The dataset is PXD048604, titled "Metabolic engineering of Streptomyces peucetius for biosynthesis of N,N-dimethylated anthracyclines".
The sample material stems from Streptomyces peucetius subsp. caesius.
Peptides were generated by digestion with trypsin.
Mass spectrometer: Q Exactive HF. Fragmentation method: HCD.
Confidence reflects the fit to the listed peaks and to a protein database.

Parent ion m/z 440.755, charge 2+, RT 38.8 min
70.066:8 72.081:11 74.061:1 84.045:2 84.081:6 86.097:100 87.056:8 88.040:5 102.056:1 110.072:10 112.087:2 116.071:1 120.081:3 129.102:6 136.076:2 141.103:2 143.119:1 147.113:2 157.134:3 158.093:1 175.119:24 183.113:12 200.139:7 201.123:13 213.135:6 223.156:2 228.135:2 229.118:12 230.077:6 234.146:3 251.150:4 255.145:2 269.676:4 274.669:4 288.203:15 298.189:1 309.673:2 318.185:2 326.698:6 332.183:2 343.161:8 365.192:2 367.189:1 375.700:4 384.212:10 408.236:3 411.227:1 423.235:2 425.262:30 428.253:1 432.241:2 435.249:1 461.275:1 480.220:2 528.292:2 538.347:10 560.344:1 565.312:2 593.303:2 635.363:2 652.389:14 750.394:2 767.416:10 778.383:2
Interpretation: LDNLHIR, confident, 99%
Molecular formula: C38H65N13O11
Intensity explained: 77%
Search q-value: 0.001
Source protein: Chorismate synthase (aroC, A0ABY6I2N3)
Residues: 388-394
Observed mass: 879.495 Da
Specificity: one end was not made by the enzyme
Peak annotations: imm. L/I 86.10, imm. N 87.06, imm. D 88.04, imm. H 110.07, imm. R-NH3 112.09, y1-NH3+ 158.09, y1+ 175.12, int. NL-CO 200.14, a2+ 201.12, int. LH-CO 223.16, int. NL 228.14, b2+ 229.12, int. DN 230.08, int. LH 251.15, y4++ 269.68, y2+ 288.20, y5-NH3++ 318.19, y5++ 326.70, b3+ 343.16, int. NLH 365.19, y6-NH3++ 375.70, y6++ 384.21, y3-NH3+ 408.24, y3+ 425.26, precursor-NH3++ 432.24, int. DNLH 480.22, y4+ 538.35, a5+ 565.31, b5+ 593.30, y5-NH3+ 635.36, y5+ 652.39, y6-NH3+ 750.39, y6+ 767.42